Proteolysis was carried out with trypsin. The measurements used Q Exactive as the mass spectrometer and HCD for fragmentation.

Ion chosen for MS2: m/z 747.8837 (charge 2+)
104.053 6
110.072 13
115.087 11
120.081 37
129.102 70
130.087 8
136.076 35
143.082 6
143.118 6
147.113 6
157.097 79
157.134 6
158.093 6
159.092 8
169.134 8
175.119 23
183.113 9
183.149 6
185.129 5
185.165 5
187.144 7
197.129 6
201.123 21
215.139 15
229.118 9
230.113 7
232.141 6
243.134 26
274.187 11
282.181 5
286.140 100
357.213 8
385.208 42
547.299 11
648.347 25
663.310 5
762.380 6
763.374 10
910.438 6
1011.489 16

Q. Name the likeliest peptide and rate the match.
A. (+43.01)-LEVVTFDTPFAGR
Probability correct: 90%

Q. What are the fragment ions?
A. imm F = 120.08, a1+ = 129.10, b1+ = 157.10, y1-NH3+ = 158.09, y1+ = 175.12, internal VT-H2O = 183.11, internal VT = 201.12, internal EV = 229.12, y2+ = 232.14, b2+ = 286.14, a3+ = 357.21, b3+ = 385.21, y5+ = 547.30, y6+ = 648.35, y7+ = 763.37, y8+ = 910.44, y9+ = 1011.49

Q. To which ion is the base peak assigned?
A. The annotation at m/z 286.140 is b2+, which stands for the first 2 residues (LE), charge 1+.

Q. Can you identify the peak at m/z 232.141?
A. mz=232.141; ion=y2+; description=the last 2 residues (GR), charge 1+

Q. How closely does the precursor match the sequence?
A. Calculated m/z 747.8830 implies an error of +0.9 ppm.

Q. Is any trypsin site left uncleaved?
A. Count: 0.